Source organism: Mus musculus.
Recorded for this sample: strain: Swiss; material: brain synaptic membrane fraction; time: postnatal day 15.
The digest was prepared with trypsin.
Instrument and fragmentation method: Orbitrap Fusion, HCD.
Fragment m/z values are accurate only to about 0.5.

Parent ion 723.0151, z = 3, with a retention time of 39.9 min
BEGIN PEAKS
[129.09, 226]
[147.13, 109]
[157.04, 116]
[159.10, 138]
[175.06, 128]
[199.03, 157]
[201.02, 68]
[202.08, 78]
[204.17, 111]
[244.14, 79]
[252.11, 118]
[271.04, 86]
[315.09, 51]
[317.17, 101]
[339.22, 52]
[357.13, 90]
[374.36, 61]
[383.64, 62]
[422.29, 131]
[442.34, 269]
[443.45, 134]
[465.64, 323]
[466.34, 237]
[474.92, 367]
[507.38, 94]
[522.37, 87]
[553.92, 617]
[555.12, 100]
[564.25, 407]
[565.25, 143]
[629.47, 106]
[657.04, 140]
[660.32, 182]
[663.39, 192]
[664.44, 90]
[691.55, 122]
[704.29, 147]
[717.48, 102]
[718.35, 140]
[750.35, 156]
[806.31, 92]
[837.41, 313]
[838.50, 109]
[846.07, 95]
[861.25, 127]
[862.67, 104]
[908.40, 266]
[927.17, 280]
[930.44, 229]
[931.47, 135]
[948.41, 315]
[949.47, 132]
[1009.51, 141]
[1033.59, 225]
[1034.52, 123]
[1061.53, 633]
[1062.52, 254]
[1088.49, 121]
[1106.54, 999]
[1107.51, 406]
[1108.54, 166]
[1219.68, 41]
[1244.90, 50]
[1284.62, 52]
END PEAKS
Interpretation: NRGFGQSNSLPTASSVGSGMGR
Assignment confidence: near certain
Mods: none; Formula: C87H143N31O32S; Calculated monoisotopic mass: 2166.0236 Da; Error: -0.1 ppm; Intensity explained: 61%; Backbone bonds with an ion: 14 of 21; Observed mass: 2166.023 Da; Order not shown by the fragments: N1-R2, G3-Q6, S18-G21
Peak assignments:
- 1106.54: y(12)
- 1061.53: b(10)
- 553.92: y(12)²⁺
- 564.25: y(6)
- 1107.51: y(12) isotope
- 474.92: b(9)²⁺
- 948.41: b(9)
- 837.41: y(9)
- 908.40: y(10)
- 1062.52: b(10) isotope
- 930.44: b(9)-H2O
- 663.39: y(7)
- 660.32: b(6)
- 750.35: y(8)
- 565.25: y(6) isotope
- 1009.51: y(11)
- 657.04: b(13)-H2O²⁺
- 931.47: b(9)-H2O isotope
- 949.47: b(9) isotope
- 175.06: y(1)
- 861.25: b(8)
- 1088.49: y(12)-H2O
- 157.04: y(1)-H2O
- 838.50: y(9) isotope
- 507.38: y(5)
- 664.44: y(7) isotope
- 271.04: b(2)
- 374.36: b(7)²⁺
- 1219.68: y(13)